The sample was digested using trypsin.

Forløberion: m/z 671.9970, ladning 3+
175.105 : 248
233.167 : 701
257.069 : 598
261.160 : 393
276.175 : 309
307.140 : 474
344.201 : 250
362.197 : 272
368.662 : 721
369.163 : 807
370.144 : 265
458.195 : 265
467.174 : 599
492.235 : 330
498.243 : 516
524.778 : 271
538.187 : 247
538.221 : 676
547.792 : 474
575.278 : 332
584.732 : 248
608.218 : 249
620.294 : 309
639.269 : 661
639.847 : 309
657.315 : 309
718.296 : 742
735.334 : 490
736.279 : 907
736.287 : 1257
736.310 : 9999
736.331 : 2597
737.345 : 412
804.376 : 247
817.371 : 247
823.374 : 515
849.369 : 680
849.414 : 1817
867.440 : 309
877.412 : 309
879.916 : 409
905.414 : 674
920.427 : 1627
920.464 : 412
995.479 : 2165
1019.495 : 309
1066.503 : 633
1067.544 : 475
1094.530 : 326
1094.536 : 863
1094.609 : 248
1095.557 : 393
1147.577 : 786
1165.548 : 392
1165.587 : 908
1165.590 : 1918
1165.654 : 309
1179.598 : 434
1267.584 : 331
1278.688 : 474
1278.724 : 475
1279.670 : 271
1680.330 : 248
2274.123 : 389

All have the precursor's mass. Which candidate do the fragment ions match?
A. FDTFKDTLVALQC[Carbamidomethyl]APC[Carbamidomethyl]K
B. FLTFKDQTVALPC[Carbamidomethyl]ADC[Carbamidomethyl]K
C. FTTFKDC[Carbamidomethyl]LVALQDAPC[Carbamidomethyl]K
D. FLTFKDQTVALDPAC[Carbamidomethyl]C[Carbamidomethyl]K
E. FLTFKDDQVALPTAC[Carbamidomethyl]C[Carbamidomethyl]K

Option E: FLTFKDDQVALPTAC[Carbamidomethyl]C[Carbamidomethyl]K.

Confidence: 0.99
Assignments: 233.17 -> a2 | 261.16 -> b2 | 307.14 -> y2 | 344.20 -> b3-H2O | 368.66 -> y6²⁺ | 467.17 -> y3 | 498.24 -> b8²⁺ | 538.22 -> y4 | 639.27 -> y5 | 639.85 -> b11²⁺ | 718.30 -> y6-H2O | 736.31 -> y6 | 849.41 -> b7-H2O | 867.44 -> b7 | 877.41 -> y15²⁺ | 920.43 -> y8 | 995.48 -> b8 | 1019.50 -> y9 | 1094.54 -> b9 | 1147.58 -> y10 | 1165.59 -> b10 | 1278.69 -> b11